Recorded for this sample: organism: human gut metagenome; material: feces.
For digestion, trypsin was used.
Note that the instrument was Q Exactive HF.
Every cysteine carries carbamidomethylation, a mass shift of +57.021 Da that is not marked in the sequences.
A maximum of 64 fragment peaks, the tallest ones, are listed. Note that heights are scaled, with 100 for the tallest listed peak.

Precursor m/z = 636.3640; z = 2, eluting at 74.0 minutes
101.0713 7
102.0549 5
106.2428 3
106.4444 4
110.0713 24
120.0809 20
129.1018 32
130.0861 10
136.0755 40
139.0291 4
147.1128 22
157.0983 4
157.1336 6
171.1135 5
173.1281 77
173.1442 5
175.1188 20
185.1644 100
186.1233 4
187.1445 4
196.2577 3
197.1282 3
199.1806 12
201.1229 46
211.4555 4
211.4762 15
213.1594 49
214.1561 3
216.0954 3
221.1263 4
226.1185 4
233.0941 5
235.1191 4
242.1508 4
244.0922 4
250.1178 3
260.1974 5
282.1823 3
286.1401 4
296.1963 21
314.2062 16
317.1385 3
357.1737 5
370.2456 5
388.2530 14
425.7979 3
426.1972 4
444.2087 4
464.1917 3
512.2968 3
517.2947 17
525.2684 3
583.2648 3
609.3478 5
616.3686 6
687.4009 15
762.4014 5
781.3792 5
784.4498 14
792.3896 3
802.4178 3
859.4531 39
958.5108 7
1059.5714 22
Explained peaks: 147.1128 -> y1 | 260.1974 -> y2 | 388.2530 -> y3 | 517.2947 -> y4 | 616.3686 -> y5 | 687.4009 -> y6 | 802.4178 -> y7 | 859.4531 -> y8 | 958.5108 -> y9 | 1059.5714 -> y10 | 213.1594 -> b2 | 314.2062 -> b3 | 129.1018 -> y1-H2O | 130.0861 -> y1-NH3 | 370.2456 -> y3-H2O | 296.1963 -> b3-H2O | 185.1644 -> a2 | 157.0983 -> internal-VG | 171.1135 -> internal-AV | 173.1281 -> internal-VT-CO | 201.1229 -> internal-VT | 214.1561 -> internal-QI-CO | 242.1508 -> internal-QI | 244.0922 -> internal-GDA | 286.1401 -> internal-DAV | 357.1737 -> internal-VEQ | 101.0713 -> Q immonium | 102.0549 -> E immonium
Potential peptides:
1. IVTVGDAVEQIK (0.99)
Calculated monoisotopic mass: 1270.7133 Da
Precursor error: +0.1 ppm
Share of listed intensity explained: 68%
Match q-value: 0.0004